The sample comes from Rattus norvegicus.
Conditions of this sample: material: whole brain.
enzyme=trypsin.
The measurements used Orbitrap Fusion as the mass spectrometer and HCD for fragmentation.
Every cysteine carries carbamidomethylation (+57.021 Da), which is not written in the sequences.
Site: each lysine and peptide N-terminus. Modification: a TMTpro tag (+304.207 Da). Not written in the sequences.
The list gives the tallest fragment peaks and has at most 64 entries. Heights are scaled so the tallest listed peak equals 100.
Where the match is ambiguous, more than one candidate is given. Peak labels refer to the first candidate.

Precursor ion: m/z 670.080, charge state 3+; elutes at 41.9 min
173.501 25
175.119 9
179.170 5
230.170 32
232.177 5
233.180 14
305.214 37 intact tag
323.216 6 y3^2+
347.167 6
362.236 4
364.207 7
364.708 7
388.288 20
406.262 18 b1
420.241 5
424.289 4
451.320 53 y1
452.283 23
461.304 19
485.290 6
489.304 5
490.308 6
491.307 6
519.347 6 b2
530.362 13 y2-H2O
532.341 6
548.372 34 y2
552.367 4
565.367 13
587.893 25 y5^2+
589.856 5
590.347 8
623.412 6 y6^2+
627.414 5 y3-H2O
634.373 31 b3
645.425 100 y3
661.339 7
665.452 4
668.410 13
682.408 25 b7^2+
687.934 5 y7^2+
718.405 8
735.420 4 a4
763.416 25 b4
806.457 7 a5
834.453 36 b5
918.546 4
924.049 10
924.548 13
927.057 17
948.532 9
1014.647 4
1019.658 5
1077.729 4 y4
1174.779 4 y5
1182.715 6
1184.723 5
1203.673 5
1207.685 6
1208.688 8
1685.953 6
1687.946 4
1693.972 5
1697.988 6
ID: TLDEAPKPPK
Probability correct: 0.99
Molecular formula: C73[13C]21H157N15[15N]6O25
Backbone bonds with an ion: 9 of 9
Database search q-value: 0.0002
Residues whose order the peaks leave open: none